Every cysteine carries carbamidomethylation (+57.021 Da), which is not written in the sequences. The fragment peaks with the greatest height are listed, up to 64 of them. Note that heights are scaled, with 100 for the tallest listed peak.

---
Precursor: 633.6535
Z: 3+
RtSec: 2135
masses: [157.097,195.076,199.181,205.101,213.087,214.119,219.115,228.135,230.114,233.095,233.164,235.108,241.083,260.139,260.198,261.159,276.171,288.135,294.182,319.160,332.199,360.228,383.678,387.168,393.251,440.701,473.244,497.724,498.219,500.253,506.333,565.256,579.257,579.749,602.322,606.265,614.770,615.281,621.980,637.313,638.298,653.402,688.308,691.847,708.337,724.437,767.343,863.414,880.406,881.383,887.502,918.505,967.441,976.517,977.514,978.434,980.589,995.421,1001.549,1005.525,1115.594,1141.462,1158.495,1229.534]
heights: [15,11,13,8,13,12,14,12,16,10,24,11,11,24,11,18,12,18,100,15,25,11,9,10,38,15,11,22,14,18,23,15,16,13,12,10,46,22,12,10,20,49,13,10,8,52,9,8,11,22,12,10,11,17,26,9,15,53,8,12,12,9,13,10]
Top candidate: QEFIHENNYAFLVFK
Match probability: 0.99
PTMs: none
Theoretical neutral mass: 1897.9363 Da
Precursor error: +1.3 ppm
Bond coverage: 8 of 14
Neutral mass: 1897.939 Da
Residues whose order the peaks leave open: Q1-E6, F14-K15
Peak identities:
AF internal 219.115
a2 230.114
FI-CO internal 233.164
YA internal 235.108
b2-NH3 241.083
FI internal 261.159
y2-H2O 276.171
y2 294.182
b5-H2O++ 319.160
AFL internal 332.199
FLV internal 360.228
b6-H2O++ 383.678
b3-H2O 387.168
y3 393.251
b7-H2O++ 440.701
b8-H2O++ 497.724
b8-NH3++ 498.219
b4-H2O 500.253
y4 506.333
b9-H2O++ 579.257
b9-NH3++ 579.749
b10-H2O++ 614.770
b5-H2O 637.313
b5-NH3 638.298
y5 653.402
b11-H2O++ 688.308
y6 724.437
b6-NH3 767.343
b7-H2O 880.406
b7-NH3 881.383
y7 887.502
b8-NH3 995.421
y8 1001.549
y9 1115.594
b9-NH3 1158.495
b10-NH3 1229.534

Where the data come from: Recorded for this sample: organism: Plasmodium falciparum; strain: NF54; extract: streptavidin pull-down of biotinylated proteins; method: nanoLC-MS/MS Orbitrap Exploris 480 DDA positive mode. Digested with trypsin. Fragmentation by HCD.